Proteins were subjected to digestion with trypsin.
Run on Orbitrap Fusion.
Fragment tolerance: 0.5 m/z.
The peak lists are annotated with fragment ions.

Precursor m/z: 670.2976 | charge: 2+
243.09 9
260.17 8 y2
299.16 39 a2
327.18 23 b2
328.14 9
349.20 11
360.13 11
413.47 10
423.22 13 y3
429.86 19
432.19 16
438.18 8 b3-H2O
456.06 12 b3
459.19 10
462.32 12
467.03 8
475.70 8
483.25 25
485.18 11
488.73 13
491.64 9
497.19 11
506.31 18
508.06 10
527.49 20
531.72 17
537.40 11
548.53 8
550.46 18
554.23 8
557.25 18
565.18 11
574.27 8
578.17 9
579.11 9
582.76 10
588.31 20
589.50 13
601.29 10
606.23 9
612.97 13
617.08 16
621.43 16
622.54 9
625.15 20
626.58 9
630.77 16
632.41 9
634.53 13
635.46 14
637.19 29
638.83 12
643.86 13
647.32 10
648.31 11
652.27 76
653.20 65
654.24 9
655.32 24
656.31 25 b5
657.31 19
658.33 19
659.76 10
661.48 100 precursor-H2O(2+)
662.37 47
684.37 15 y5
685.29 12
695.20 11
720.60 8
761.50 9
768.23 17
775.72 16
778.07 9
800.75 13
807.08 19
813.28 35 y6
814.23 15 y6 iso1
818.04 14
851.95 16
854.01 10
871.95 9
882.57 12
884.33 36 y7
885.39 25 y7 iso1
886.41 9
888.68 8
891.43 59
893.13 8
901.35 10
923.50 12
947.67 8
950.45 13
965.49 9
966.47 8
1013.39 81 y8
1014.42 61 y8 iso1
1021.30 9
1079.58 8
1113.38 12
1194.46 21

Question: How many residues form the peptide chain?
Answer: It has 10 residues.

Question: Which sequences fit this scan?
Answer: YYEAENM[Oxidation]YLK
Match probability: 99%